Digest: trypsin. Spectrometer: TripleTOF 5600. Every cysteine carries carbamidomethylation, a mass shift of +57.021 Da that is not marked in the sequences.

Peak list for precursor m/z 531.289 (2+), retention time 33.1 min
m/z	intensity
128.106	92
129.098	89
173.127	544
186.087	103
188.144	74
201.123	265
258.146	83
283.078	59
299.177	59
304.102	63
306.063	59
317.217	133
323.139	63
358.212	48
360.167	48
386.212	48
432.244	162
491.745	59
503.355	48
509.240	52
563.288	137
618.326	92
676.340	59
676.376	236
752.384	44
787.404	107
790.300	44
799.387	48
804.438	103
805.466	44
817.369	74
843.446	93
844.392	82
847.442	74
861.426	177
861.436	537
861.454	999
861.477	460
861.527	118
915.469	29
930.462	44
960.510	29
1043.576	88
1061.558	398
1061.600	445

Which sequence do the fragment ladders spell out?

At charge 2+, a precursor m/z of 531.289 gives a neutral mass of 1060.563 Da.

With water plus a proton (19.018) as the starting point, the y ladder from the C-terminus reads:
y(n) 317.217: +298.199 = residues not identified by this step
y(n) 432.244: +115.027 = D
y(n) 563.288: +131.044 = M
y(n) 676.376: +113.088 = L/I
y(n) 804.438: +128.062 = Q
y(n) 861.454: +57.016 = G
y(n) 960.510: +99.056 = V
Beyond the last y ion, up to the whole peptide (MH+): 101.06 = T

b ladder as read from the N-terminus, with a proton (1.007) as the base:
b2 201.123: +200.116 = perhaps L/I + S, or T + V (order unknown)
b3 258.146: +57.023 = G
b(n) 915.469: +657.323 = residues not identified by this step
What remains between the final b ion and the whole peptide (MH+, less water)? 128.09 = K

Across the two ladders, b 915.469 to the complement of y 317.217: 170.11 = perhaps A + V, or G + L/I (order unknown)

Combined: TVGQLMD(170.11 Da)K. These steps give only the mass of each gap. Each L may be isoleucine.

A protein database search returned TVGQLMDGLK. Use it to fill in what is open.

The gap of 170.11 is GL, calculated 170.106.
Its calculated mass is 1060.559 Da, and the precursor gives 1060.563.

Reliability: confident, 99%
Fragment matches:
173.127,a2
186.087,internal GQ
201.123,b2
258.146,b3
317.217,y3
432.244,y4
563.288,y5
676.376,y6
787.404,y7-17
804.438,y7
843.446,y8-18
861.454,y8
915.469,b9
960.510,y9